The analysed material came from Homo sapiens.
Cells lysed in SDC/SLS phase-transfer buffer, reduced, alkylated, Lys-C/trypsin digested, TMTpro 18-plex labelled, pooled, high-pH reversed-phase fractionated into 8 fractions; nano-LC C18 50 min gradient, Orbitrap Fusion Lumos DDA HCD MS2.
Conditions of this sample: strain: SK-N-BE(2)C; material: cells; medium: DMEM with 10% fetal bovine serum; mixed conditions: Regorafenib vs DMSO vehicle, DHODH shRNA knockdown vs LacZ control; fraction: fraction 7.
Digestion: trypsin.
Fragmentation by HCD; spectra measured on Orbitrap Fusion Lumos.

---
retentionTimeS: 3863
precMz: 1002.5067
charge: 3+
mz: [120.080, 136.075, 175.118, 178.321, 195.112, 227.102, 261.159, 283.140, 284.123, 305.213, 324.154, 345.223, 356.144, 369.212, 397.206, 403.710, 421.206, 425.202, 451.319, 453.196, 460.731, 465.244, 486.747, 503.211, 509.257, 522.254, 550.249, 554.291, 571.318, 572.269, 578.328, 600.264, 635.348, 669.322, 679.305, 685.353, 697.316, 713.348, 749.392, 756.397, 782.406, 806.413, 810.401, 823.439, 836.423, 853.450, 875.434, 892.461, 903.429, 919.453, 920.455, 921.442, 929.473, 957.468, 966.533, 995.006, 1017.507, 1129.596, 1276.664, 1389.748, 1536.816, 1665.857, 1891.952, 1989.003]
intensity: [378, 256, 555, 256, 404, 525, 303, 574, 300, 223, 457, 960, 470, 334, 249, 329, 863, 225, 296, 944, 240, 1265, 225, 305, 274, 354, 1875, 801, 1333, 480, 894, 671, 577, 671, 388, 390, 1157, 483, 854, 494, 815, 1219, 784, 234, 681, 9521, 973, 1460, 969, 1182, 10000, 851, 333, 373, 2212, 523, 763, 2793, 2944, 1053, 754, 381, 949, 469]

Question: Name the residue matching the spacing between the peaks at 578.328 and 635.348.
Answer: The spacing of 57.020 matches glycine (G), whose residue mass is 57.021.

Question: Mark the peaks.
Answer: [(175.118, "y1"), (345.223, "y3"), (571.318, "y5"), (756.397, "y7"), (853.450, "y8"), (966.533, "y9"), (1129.596, "y10"), (1276.664, "y11"), (1389.748, "y12"), (1536.816, "y13"), (1665.857, "y14"), (1891.952, "y16"), (1989.003, "y17"), (995.006, "y17(2+)"), (465.244, "b1"), (578.328, "b2"), (635.348, "b3"), (749.392, "b4"), (806.413, "b5"), (920.455, "b6"), (1017.507, "b7"), (554.291, "y5-NH3"), (836.423, "y8-NH3"), (903.429, "b6-NH3"), (892.461, "a6"), (195.112, "internal-PP"), (227.102, "internal-PE"), (261.159, "internal-FL"), (283.140, "internal-PGQ"), (284.123, "internal-PEG"), (324.154, "internal-PPE"), (356.144, "internal-PEE"), (397.206, "internal-PEGI"), (421.206, "internal-PPPE"), (453.196, "internal-PPEE"), (503.211, "internal-PEEF"), (550.249, "internal-PPPEE"), (600.264, "internal-PPEEF"), (697.316, "internal-PPPEEF"), (713.348, "internal-PPEEFL"), (120.080, "imm(F)"), (136.075, "imm(Y)"), (305.213, "tag ion")]

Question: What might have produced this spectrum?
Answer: [TMTpro]-C[Carbamidomethyl]LGNGNPPPEEFLFYLPGQPEGIR
Confidence: 99%